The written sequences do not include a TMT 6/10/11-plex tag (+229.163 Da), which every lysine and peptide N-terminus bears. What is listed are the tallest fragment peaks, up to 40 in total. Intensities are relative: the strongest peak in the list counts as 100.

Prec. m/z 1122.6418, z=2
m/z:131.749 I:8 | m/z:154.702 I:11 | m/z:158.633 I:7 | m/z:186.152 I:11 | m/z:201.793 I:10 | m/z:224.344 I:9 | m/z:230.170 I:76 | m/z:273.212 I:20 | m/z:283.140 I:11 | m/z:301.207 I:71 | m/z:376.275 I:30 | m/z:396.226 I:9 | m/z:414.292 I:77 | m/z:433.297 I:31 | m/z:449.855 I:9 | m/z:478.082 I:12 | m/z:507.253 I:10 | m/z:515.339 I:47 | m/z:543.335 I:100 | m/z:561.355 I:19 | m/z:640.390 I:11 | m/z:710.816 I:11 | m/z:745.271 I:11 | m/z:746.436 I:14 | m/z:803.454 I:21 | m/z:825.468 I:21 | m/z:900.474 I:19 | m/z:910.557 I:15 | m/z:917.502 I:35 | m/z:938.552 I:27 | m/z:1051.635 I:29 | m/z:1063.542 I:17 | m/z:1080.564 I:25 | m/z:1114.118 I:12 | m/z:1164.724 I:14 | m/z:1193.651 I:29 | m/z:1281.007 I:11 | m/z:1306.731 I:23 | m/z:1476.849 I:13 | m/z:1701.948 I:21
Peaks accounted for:
  376.275 y1 +K
  433.297 y2 +G
  561.355 y3 +Q
  746.436 y5 +NA
  803.454 y6 +G
  917.502 y7 +N
  1080.564 y8 +Y
  1193.651 y9 +L
  1306.731 y10 +L
  1476.849 y12 +GL
  1701.948 y14 +PQ
  301.207 b1 +A
  414.292 b2 +L
  543.335 b3 +E
  640.390 b4 +P
  825.468 b6 +QG
  938.552 b7 +L
  1051.635 b8 +L
  1164.724 b9 +L
  900.474 y7-NH3
  1063.542 y8-NH3
  273.212 a1
  515.339 a3
  910.557 a7
  1114.118 parent-NH3²⁺
  283.140 PQG internal
  396.226 PQGL internal
  230.170 cleaved tag
Rank 1: ALEPQGLLLYNGNAQGK
Est. probability: 0.99
Modifications: only the fixed ones
Explained intensity: 87%
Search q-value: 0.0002
Order not fixed by the main ion series: N13-A14

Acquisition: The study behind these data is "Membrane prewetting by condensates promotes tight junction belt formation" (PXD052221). Sample source (organism): Canis lupus familiaris. Conditions of this sample: strain: MDCK-II. Cleavage enzyme: trypsin. Note that the instrument was Orbitrap Fusion Lumos.